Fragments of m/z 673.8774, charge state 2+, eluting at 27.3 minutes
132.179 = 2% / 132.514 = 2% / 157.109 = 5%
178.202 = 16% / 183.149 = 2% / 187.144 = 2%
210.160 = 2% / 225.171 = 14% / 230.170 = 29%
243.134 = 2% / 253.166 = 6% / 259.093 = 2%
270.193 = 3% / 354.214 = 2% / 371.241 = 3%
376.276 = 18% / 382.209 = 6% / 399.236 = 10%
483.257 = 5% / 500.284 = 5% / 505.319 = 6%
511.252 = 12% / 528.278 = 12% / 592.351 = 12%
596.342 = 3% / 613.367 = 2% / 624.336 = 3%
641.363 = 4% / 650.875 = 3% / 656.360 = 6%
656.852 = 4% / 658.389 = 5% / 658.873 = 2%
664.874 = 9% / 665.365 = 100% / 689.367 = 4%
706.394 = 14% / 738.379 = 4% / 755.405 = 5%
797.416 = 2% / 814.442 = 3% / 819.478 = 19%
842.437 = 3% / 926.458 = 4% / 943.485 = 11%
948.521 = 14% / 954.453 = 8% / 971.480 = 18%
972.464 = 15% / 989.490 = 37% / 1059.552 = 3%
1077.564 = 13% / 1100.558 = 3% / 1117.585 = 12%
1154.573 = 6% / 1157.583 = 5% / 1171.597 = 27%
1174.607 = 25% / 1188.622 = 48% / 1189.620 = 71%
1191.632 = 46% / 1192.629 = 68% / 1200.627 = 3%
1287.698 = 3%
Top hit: RLEELNSEK(+229.16)
Conf.: confident
Other candidates: none
Mods: a TMT 6/10/11-plex tag on K9
Chemical formula: C54[13C]4H100N15[15N]O20
Monoisotopic mass: 1345.7404 Da
Error: -0.1 ppm
Matched intensity: 44%
Backbone bonds with an ion: 7 of 8
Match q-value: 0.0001
Protein match: Glycogen debranching enzyme (Agl, F8VPN4)
Position in protein: 377-385
Precursor neutral mass: 1345.740 Da
Stretches of unproven order: R1-L2
Assigned peaks:
- parent-NH3++, 665.365
- whole tag, 230.170
- y5, 819.478
- y1, 376.276
- b8, 971.480
- y4, 706.394
- y6, 948.521
- y7, 1077.564
- b4, 528.278
- y3, 592.351
- b4-NH3, 511.252
- a8, 943.485
- b3, 399.236
- parent-H2O++, 664.874
- b8-NH3, 954.453
- y2, 505.319
- b3-NH3, 382.209
- b2-NH3, 253.166
- b6, 755.405
- a4, 500.284
- b6-NH3, 738.379
- y4-NH3, 689.367
- b5, 641.363
- b7, 842.437
- b5-NH3, 624.336
- a7, 814.442
- a3, 371.241
- b2, 270.193
- y7-H2O, 1059.552
- a5, 613.367

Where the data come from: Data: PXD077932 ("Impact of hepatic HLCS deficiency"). Taxon: Mus musculus. Proteolysis was carried out with trypsin. Acquired on Orbitrap Fusion Lumos with HCD.